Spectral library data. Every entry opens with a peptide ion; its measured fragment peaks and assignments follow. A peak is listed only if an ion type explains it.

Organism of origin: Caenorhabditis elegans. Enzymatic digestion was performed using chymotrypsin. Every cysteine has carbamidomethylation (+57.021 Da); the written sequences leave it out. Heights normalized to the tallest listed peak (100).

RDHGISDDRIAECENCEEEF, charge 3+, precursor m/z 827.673
166.086 59 y1
255.109 15 b2-NH3
272.135 71 b2
277.118 69 y2-H2O
419.124 15 int. ECE
466.216 15 b4
579.301 9 b5
610.296 11 b11-NH3++
781.360 100 b7
875.883 13 b15-H2O++
896.388 53 b8
1035.462 20 b9-NH3
1052.489 43 b9
1208.616 12 a11
1236.611 34 b11
1337.660 25 a12
1365.655 82 b12
1497.685 15 a13
1525.686 46 b13
1636.718 13 b14-H2O
1740.776 31 a15
1751.749 37 b15-NH3
1768.772 87 b15
1900.809 54 a16
1928.801 23 b16
2029.849 86 a17
2040.823 22 b17-NH3
2057.846 57 b17
2158.892 62 a18
2169.865 17 b18-NH3
2186.890 47 b18
2287.930 22 a19
2315.937 10 b19
Reliability: confident, 99%

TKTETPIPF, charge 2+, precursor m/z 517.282
102.055 1 E immonium
120.081 6 F immonium
166.086 4 y1
181.097 1 int. TP-H2O
183.149 6 int. PI-CO
199.108 2 int. TP
211.144 3 int. PI
230.150 7 b2
231.097 3 int. TE
263.139 100 y2
312.192 1 int. TPI
314.136 2 int. TET-H2O
320.670 1 b6-H2O++
329.674 1 b6++
331.198 2 b3
332.145 4 int. TET
441.236 1 int. ETPI
442.231 2 b4-H2O
460.241 3 b4
533.294 1 a5
543.278 8 b5-H2O
561.290 6 b5
640.331 4 b6-H2O
658.342 4 b6
743.431 3 a7
753.416 8 b7-H2O
771.426 8 b7
Reliability: confident, 99%

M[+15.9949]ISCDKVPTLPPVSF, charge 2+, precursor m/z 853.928
166.086 6 y1
167.118 3 int. PP-CO
171.113 2 int. PT-CO
181.097 5 int. PT-H2O
187.108 3 int. VS
195.113 8 int. PP
197.128 17 b2-CH4SO
199.107 3 int. PT
233.132 26 a2
248.069 3 int. SC
253.118 9 y2
261.127 13 b2
284.160 9 b3-CH4SO
294.181 25 int. PPV
298.177 2 int. VPT
312.192 4 int. PTL
348.159 5 b3
363.097 3 int. SCD
381.214 15 int. PPVS
404.160 3 int. CDK
411.262 2 int. VPTL
449.240 16 y4
490.180 1 b4-H2O
491.191 4 int. SCDK
528.282 4 y5-H2O
546.293 100 y5
559.219 3 b5-CH4SO
623.218 4 b5
687.313 5 b6-CH4SO
751.309 3 b6
786.382 12 b7-CH4SO
822.387 4 a7
832.368 3 b7-H2O
850.380 14 b7
883.437 5 b8-CH4SO
947.432 6 b8
1048.478 3 b9
1097.568 8 b10-CH4SO
1133.564 2 a10
1143.555 3 b10-H2O
1161.567 8 b10
Reliability: confident, 99%

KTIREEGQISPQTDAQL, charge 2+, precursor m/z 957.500
157.097 4 int. SP-CO
159.077 3 int. EG-CO
185.092 6 int. SP
187.071 6 int. EG
200.103 14 int. AQ
217.082 16 int. TD
226.119 48 int. PQ
230.113 3 int. QT
242.150 36 y2-H2O
260.161 11 y2
288.119 8 int. TDA
295.140 3 int. SPQ-H2O
299.173 3 int. GQI
309.156 5 int. PQT-H2O
313.151 7 int. SPQ
315.130 5 int. EGQ
327.133 3 int. QTD-H2O
327.167 22 int. PQT
345.141 4 int. QTD
414.199 7 int. SPQT
416.178 9 int. QTDA
442.194 44 int. PQTD
499.337 7 b4
513.232 18 int. PQTDA
547.273 4 y5
600.385 8 a5
628.379 5 b5
641.291 14 int. PQTDAQ
729.426 6 a6
754.372 5 y7-H2O
757.422 21 b6
772.385 23 y7
786.453 3 a7
814.441 14 b7
859.418 5 y8
914.506 17 a8
925.479 7 b8-NH3
942.503 60 b8
1027.590 89 a9
1038.567 7 b9-NH3
1055.587 52 b9
1114.622 45 a10
1124.608 81 b10-H2O
1142.618 100 b10
1239.661 3 b11
1339.734 20 a12
1367.728 22 b12
1450.766 6 b13-H2O
1583.803 45 b14
1626.850 7 a15
1654.840 17 b15
1782.900 3 b16
Reliability: confident, 99%

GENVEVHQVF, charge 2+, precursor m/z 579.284
110.071 44 H immonium
120.081 65 F immonium
159.077 98 a2
166.086 68 y1
187.072 100 b2
283.105 13 b3-H2O
301.115 64 b3
343.162 14 int. ENV
365.194 63 int. VHQ
372.189 18 a4
375.203 12 y3-H2O
393.215 11 y3
400.183 11 b4
438.206 8 b8-H2O++
442.231 10 int. NVEV
464.262 15 int. VHQV
494.237 55 int. EVHQ
530.274 52 y4
629.342 16 y5
740.373 8 y6-H2O
758.387 16 y6
765.353 10 b7
857.453 7 y7
876.386 9 b8-NH3
893.413 22 b8
954.478 6 y8-NH3
971.496 7 y8
Reliability: confident, 99%